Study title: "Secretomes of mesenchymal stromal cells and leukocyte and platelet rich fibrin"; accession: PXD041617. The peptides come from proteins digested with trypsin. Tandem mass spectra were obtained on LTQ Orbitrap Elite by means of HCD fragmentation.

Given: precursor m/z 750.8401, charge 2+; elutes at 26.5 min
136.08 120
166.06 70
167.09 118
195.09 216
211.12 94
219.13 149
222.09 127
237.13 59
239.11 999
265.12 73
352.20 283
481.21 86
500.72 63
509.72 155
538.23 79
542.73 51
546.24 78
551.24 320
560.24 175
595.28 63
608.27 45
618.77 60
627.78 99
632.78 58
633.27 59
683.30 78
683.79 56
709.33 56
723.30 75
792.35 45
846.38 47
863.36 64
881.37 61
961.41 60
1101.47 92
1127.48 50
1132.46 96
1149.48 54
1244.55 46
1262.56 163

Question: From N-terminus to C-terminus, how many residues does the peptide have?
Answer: A total of 13 residues.

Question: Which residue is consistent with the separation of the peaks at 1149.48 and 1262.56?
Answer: The peaks are 113.08 apart, matching leucine or isoleucine (L/I) with residue mass 113.08.

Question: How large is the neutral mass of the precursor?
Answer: A neutral mass of 1499.666 Da follows from (m/z − 1.00728) × 2.

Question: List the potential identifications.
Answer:
1. THIQDNHDGTYTV (confident)

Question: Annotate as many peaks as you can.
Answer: y(2) 219.13, y(7) 792.35, y(10) 1149.48, y(11) 1262.56, b(2) 239.11, b(3) 352.20, b(5) 595.28, b(6) 709.33, b(7) 846.38, b(8) 961.41, b(8)(2+) 481.21, b(9)(2+) 509.72, b(10)(2+) 560.24, y(10)-NH3 1132.46, y(11)-H2O 1244.55, b(9)-H2O(2+) 500.72, b(10)-H2O 1101.47, b(10)-H2O(2+) 551.24, b(11)-H2O(2+) 632.78, b(12)-H2O(2+) 683.30, b(12)-NH3(2+) 683.79, a(2) 211.12, TY-CO internal 237.13, TY internal 265.12, immonium Y 136.08, b(11)-H2O(2+)+i 633.27

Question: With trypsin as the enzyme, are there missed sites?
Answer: None.

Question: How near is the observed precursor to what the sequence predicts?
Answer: The calculated m/z equals 750.8393; accordingly, the error equals +1.0 ppm.

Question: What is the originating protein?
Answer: Filamin-A (FLNA, P21333), residues 1594 to 1606.

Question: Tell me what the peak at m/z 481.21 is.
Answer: Identity of m/z 481.21: b(8)(2+) - the first 8 residues (THIQDNHD), charge 2+.